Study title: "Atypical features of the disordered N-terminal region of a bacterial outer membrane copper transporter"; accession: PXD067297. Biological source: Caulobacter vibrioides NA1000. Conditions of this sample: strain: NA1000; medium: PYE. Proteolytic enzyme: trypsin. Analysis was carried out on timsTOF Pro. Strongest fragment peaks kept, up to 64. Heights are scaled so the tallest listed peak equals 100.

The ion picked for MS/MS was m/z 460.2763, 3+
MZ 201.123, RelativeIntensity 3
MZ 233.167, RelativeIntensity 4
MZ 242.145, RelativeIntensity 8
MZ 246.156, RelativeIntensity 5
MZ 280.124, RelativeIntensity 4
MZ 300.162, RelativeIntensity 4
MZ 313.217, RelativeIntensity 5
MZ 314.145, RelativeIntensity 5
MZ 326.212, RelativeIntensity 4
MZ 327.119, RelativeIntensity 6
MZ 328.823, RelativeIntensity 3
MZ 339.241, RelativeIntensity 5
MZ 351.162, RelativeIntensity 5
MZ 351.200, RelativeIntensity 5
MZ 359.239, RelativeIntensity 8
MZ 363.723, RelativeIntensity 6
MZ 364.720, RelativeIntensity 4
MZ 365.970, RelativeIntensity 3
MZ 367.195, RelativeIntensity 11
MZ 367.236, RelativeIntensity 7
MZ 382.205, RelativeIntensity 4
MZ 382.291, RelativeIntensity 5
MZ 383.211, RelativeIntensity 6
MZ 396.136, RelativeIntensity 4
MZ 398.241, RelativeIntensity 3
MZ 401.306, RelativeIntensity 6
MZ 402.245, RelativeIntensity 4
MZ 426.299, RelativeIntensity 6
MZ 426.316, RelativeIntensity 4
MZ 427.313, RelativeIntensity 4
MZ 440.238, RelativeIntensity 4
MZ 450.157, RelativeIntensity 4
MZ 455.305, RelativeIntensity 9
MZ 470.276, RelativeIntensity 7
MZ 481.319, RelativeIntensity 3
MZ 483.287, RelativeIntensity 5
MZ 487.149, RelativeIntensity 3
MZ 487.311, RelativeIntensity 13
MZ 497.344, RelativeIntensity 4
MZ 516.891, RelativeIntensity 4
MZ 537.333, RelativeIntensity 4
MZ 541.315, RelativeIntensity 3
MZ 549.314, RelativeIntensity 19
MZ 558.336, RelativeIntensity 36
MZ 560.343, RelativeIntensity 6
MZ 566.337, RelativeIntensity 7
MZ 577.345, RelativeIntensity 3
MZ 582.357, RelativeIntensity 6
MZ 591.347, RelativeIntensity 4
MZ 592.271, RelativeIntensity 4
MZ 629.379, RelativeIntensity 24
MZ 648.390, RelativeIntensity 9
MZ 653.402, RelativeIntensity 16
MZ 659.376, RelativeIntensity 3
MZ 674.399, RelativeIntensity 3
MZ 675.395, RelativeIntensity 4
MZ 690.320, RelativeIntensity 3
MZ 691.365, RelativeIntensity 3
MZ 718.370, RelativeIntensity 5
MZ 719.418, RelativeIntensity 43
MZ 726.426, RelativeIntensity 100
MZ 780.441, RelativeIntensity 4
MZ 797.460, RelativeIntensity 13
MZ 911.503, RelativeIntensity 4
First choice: IAGVLQAPAAQLAR (probable)
Mods: none
Calculated monoisotopic mass: 1377.8092 Da
Precursor mass error: -1.6 ppm
Bond coverage: 6 of 13
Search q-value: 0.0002
Source protein: Large ribosomal subunit protein uL10 (rplJ, B8GZW1)
Residues: 148-161
Taxon: Caulobacter vibrioides
Stretches of unproven order: I1-Q6, A10-Q11, A13-R14
Peak labels: 246.16 -> y2, 359.24 -> y3, 363.72 -> y7++, 398.24 -> int(GVLQ), 470.28 -> y4-NH3, 541.32 -> y5-NH3, 558.34 -> y5, 582.36 -> b6, 629.38 -> y6, 653.40 -> b7, 726.43 -> y7, 780.44 -> y8-NH3, 797.46 -> y8